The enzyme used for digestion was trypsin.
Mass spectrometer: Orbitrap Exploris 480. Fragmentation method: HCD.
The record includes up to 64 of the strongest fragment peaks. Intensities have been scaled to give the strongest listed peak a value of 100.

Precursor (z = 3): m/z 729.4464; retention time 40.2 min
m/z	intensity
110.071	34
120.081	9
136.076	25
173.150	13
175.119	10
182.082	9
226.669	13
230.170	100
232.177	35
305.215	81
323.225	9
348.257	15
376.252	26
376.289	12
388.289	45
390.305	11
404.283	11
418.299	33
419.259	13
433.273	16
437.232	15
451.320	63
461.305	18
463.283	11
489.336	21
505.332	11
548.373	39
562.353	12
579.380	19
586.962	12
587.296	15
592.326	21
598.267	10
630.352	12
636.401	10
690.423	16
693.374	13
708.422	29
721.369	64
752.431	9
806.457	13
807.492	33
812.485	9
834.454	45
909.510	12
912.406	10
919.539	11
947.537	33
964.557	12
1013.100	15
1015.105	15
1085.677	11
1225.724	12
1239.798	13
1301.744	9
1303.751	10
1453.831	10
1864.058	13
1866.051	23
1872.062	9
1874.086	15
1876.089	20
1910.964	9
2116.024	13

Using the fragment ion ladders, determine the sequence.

With a charge of 3+, the precursor at m/z 729.4464 amounts to 2185.317 Da as a neutral molecule.

y series, read from the C-terminus, beginning at water plus a proton (19.018):
y1 451.320: +432.302 = K(+304.21)
y2 579.380: +128.060 = Q
y3 708.422: +129.042 = E
y4 807.492: +99.070 = V
y5 1239.798: +432.306 = K(+304.21)
From the last y ion to the intact peptide (MH+): 946.53 = an unassigned stretch

b ions in order from the N-terminus, measured from a proton (1.007):
b1 376.252: +375.245 = A with the terminal +304.21
b2 463.283: +87.031 = S
b3 592.326: +129.043 = E
b4 721.369: +129.043 = E
b5 834.454: +113.085 = L/I
b6 947.537: +113.083 = L/I

Answer: the peptide is (tmtpro)-ASEEILK(tmtpro)VEQK(tmtpro), with calculated mass 2185.314 Da. These steps cannot tell L from I.

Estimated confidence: 90%
Ions assigned: 305.22 is tag ion | 348.26 is a1 | 376.25 is b1 | 451.32 is y1 | 463.28 is b2 | 562.35 is y2-NH3 | 579.38 is y2 | 592.33 is b3 | 690.42 is b7^2 | 693.37 is a4 | 708.42 is y3 | 721.37 is b4 | 806.46 is a5 | 807.49 is y4 | 834.45 is b5 | 919.54 is a6 | 947.54 is b6 | 1239.80 is y5